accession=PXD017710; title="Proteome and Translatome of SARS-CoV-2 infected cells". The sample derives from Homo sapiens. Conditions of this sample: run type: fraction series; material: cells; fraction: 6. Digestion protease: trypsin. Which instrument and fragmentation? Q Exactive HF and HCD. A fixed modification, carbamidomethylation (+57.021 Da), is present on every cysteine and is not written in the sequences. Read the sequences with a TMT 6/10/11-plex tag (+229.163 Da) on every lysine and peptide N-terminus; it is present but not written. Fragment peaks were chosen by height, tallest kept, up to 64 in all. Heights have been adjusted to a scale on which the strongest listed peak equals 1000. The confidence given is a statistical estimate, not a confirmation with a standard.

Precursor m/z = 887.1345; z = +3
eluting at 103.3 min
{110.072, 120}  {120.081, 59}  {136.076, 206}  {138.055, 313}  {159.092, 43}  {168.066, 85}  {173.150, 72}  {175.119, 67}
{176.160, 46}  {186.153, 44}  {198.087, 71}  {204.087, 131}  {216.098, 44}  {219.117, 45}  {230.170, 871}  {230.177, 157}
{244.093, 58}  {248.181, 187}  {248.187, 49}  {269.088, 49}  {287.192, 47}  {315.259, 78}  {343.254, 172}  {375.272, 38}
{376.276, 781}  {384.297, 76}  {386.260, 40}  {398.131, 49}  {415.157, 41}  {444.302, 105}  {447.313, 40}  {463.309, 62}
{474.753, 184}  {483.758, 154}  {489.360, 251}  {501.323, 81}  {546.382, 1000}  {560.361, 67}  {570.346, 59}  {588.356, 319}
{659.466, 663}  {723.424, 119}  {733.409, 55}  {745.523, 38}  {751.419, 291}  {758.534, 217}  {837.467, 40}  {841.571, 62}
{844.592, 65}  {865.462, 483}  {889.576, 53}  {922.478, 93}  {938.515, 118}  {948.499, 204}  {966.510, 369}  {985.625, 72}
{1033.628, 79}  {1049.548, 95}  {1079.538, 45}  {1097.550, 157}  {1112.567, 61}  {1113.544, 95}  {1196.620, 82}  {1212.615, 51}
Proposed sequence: LTGSYNTM(ox)VGNNEGSMVLGLK (very likely, 85%) or LTGSYNTMVGNNEGSM(ox)VLGLK (long shot, 15%)
Mods: oxidation on M8; Calculated monoisotopic mass: 2658.3763 Da; Error: +2.0 ppm; Intensity explained: 72%; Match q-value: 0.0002; From protein: Sorting and assembly machinery component 50 homolog (SAMM50, Q9Y512); Order taken from the database: G10-E13, G14-S15
What each peak is for the leading candidate:
376.276	y(1)
489.360	y(2)
546.382	y(3)
659.466	y(4)
758.534	y(5)
889.576	y(6)
1033.628	y(8)
343.254	b(1)
444.302	b(2)
501.323	b(3)
588.356	b(4)
751.419	b(5)
865.462	b(6)
966.510	b(7)
1113.544	b(8)
1212.615	b(9)
570.346	b(4)-18
733.409	b(5)-18
948.499	b(7)-18
1049.548	b(8)-64
315.259	a(1)
560.361	a(4)
723.424	a(5)
837.467	a(6)
938.515	a(7)
198.087	NT-18 internal
216.098	NT internal
244.093	NE internal
415.157	GNNE internal
136.076	Imm-Y
230.170	tag ion